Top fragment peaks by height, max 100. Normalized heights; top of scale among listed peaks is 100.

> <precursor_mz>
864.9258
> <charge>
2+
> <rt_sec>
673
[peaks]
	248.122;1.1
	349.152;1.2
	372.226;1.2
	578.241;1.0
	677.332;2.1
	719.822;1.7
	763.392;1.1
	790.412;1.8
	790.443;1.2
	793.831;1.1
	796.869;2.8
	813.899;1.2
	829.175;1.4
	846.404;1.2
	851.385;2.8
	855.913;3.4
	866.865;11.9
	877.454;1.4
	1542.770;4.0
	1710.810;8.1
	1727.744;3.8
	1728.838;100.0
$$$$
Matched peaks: 677.33 -> y5 | 763.39 -> y12-NH3++ | 790.41 -> y6 | 855.91 -> precursor-H2O++ | 877.45 -> y7 | 1542.77 -> y12 | 1728.84 -> precursor
Potential peptides: {"GEH[Carbamidomethyl]NQTKSLWTQSR": "long shot, 20%", "GEHNQTK[Carbamidomethyl]SLWTQSR": "long shot, 10%"}
Same sequence; the site is what is uncertain.
Observed mass: 1727.837 Da

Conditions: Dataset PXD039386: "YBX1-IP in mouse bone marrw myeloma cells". Sample from Mus musculus. Experimental condition: material: bone marrow myeloma cells; treatment: immunoprecipitation with anti-YBX1 antibody; extract: YBX1 immunoprecipitate, in-gel trypsin digest. Protein cleavage by trypsin. MS2 spectra: CID, acquired on Q Exactive HF.